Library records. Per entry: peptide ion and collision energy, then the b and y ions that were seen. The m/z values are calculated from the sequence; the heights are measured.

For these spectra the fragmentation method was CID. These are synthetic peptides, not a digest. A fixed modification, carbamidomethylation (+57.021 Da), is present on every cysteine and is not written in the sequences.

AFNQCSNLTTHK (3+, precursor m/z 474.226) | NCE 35
219.1128 6 b2
486.2671 2 y4
544.7613 3 y9²⁺
601.7828 100 y10²⁺
675.3170 6 y11²⁺

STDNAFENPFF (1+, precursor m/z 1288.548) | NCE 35
410.2074 24 y3
489.1940 10 b5
524.2504 34 y4
636.2624 7 b6
653.2930 23 y5
765.3050 17 b7
800.3614 31 y6
871.3985 7 y7
879.3479 100 b8
976.4007 16 b9
1100.4684 6 y9
1123.4691 89 b10
1201.5160 3 y10

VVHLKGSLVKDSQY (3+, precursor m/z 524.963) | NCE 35
182.0812 13 y1
199.1441 5 b2
317.7054 1 b6²⁺
336.2030 9 b3
361.2214 2 b7²⁺
417.7634 10 b8²⁺
426.7267 3 y7²⁺
449.2871 5 b4
467.2976 10 b9²⁺
498.7535 3 y9²⁺
562.8010 2 y10²⁺
577.3820 2 b5
588.8586 8 b11²⁺
619.3430 12 y11²⁺
632.3746 7 b12²⁺
640.2937 16 y5
687.8724 78 y12²⁺
696.4039 100 b13²⁺
721.4355 1 b7
737.4066 4 y13²⁺
739.3621 7 y6
834.5196 2 b8
852.4462 1 y7
933.5880 4 b9
996.4996 1 y9

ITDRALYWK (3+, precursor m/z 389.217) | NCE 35
215.1390 4 b2
335.6978 1 b6²⁺
418.7425 2 y6²⁺
476.2560 25 y7²⁺
496.2554 3 y3
526.7798 100 y8²⁺

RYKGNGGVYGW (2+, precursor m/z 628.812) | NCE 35
205.0972 17 y1
262.1186 18 y2
310.1692 1 b5²⁺
320.1717 8 b2
367.1906 3 b7²⁺
416.7249 6 b8²⁺
425.1819 30 y3
448.2667 26 b3
469.2299 6 y9²⁺
498.2565 29 b9²⁺
505.2881 11 b4
524.2504 4 y4
526.7672 20 b10²⁺
550.7616 5 y10²⁺
581.2719 6 y5
619.3311 84 b5
676.3525 9 b6
733.3740 11 b7
752.3362 3 y7
809.3577 5 y8
832.4424 100 b8
937.4526 6 y9
995.5057 24 b9
1052.5272 14 b10
1100.5160 2 y10

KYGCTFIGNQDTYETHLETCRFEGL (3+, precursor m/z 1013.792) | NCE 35
464.2233 2 b8²⁺
509.2177 3 b4
610.2654 5 b5
621.3355 8 y5
631.3033 19 y10²⁺
681.8271 13 y11²⁺
693.3113 3 b12²⁺
746.3484 5 y12²⁺
757.3338 11 b6
774.8430 2 b13²⁺
781.3661 18 y6
827.8801 10 y13²⁺
839.3643 3 b14²⁺
870.4178 39 b7
878.4040 63 y14²⁺
882.4138 61 y7
927.4393 11 b8
935.9174 8 y15²⁺
958.4176 21 b16²⁺
999.9467 3 y16²⁺
1014.9597 3 b17²⁺
1041.4822 5 b9
1056.9681 13 y17²⁺
1079.4810 39 b18²⁺
1085.4789 100 y18²⁺
1124.5405 77 y9
1130.0048 11 b19²⁺
1142.0210 50 y19²⁺
1169.5408 5 b10
1210.0201 2 b20²⁺
1215.5552 32 y20²⁺
1261.5994 34 y10
1266.0790 26 y21²⁺
1284.5677 35 b11
1288.0707 6 b21²⁺
1346.0944 5 y22²⁺
1361.6049 5 b22²⁺
1362.6471 31 y11
1374.6051 50 y23²⁺
1385.6155 6 b12
1456.1367 45 y24²⁺
1491.6897 11 y12
1548.6787 5 b13
1654.7529 5 y13
1677.7213 11 b14
1755.8007 5 y14
1778.7690 10 b15
1870.8276 2 y15

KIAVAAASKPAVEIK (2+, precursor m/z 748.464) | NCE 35
242.1863 5 b2
260.1969 15 y2
313.2234 12 b3
356.7213 5 b8²⁺
389.2395 8 y3
412.2918 17 b4
469.2951 1 b10²⁺
471.7846 2 y9²⁺
483.3289 26 b5
488.3079 5 y4
507.3031 5 y10²⁺
542.8217 8 y11²⁺
554.3661 37 b6
559.3450 3 y5
592.3559 11 y12²⁺
618.8691 25 b13²⁺
625.4032 51 b7
627.8745 82 y13²⁺
656.3978 80 y6
675.4112 44 b14²⁺
684.4165 90 y14²⁺
712.4352 35 b8
784.4927 28 y7
840.5302 47 b9
871.5247 75 y8
937.5829 2 b10
942.5618 73 y9
1008.6201 5 b11
1013.5990 77 y10
1084.6361 100 y11
1107.6885 24 b12
1183.7045 20 y12
1236.7311 51 b13
1254.7416 18 y13
1349.8151 17 b14
1367.8257 8 y14